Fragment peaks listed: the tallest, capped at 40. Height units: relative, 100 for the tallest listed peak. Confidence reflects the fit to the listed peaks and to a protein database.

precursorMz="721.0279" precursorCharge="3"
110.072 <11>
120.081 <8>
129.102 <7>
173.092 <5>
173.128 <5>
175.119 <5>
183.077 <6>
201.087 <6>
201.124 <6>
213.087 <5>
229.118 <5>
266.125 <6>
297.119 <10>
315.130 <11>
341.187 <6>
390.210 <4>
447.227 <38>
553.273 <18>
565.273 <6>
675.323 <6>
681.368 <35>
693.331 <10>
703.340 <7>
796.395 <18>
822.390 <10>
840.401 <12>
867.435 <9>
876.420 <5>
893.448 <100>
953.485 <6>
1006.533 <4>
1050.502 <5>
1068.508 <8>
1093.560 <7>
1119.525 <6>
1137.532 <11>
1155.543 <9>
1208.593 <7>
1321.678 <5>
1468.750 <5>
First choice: EANIHQFIDSLPDKYNTR, 0.99
Chemical formula: C95H145N27O31 | Monoisotopic mass: 2160.0600 Da | Intensity explained: 96% | Cleavages seen: 15 of 17 | Observed mass: 2160.062 Da | Order not shown by the fragments: E1-A2, N16-T17
Explained peaks: 110.072 [H immonium], 120.081 [F immonium], 173.092 [a2], 173.128 [internal SL-CO], 175.119 [y1], 183.077 [b2-H2O], 201.087 [b2], 201.124 [internal SL], 213.087 [internal PD], 229.118 [internal ID], 266.125 [internal HQ], 297.119 [b3-H2O], 315.130 [b3], 341.187 [y5²⁺], 390.210 [y3], 447.227 [y7²⁺], 553.273 [y4], 565.273 [b5], 675.323 [b6-H2O], 681.368 [y5], 693.331 [b6], 796.395 [y6], 822.390 [b7-H2O], 840.401 [b7], 867.435 [y14²⁺], 876.420 [y7-NH3], 893.448 [y7], 953.485 [b8], 1006.533 [y8], 1050.502 [b9-H2O], 1068.508 [b9], 1093.560 [y9], 1137.532 [b10-H2O], 1155.543 [b10], 1208.593 [y10], 1321.678 [y11], 1468.750 [y12]

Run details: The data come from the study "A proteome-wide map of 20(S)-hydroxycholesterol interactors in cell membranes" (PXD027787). Species: Mus musculus. Proteolysis was carried out with trypsin. Fragmentation technique: HCD.